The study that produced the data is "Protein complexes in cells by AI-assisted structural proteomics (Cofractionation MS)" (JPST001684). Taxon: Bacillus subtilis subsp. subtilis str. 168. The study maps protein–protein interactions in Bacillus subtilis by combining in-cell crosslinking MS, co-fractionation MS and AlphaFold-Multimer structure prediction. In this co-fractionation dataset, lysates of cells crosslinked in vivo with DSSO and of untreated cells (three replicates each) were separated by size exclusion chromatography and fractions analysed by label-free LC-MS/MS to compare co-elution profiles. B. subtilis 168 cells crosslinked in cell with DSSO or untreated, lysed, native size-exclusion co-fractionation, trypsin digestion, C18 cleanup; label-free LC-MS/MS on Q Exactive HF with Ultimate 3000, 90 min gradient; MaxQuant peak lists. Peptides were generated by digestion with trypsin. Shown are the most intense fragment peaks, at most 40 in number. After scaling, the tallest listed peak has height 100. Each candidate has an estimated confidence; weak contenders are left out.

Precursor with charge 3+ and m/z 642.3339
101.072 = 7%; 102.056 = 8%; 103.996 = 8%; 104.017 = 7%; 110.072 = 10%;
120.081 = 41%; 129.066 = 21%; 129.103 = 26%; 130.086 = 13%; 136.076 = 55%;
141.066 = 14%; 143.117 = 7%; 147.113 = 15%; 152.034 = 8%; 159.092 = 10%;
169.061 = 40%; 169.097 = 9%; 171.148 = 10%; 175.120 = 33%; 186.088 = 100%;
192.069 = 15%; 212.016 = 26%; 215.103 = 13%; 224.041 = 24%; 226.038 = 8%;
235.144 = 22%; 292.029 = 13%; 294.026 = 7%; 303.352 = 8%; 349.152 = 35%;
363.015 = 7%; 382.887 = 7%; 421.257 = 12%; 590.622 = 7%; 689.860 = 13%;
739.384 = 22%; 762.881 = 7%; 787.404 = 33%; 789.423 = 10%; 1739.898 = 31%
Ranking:
1. GQYVVVNASTDVRDFVR, probable, 90%
Mods: none
Molecular formula: C84H133N25O27
Monoisotopic mass: 1923.9803 Da
Precursor mass error: -0.2 ppm
Explained intensity: 50%
Bonds covered: 5 of 16
Taxon: Bacillus subtilis
Observed mass: 1923.980 Da
Peak assignments:
- 101.072: imm(Q)
- 120.081: imm(F)
- 136.076: imm(Y)
- 169.061: b2-NH3
- 175.120: y1
- 186.088: b2
- 215.103: internal-DV
- 349.152: b3
- 421.257: y3
- 689.860: y12^2
- 1739.898: y15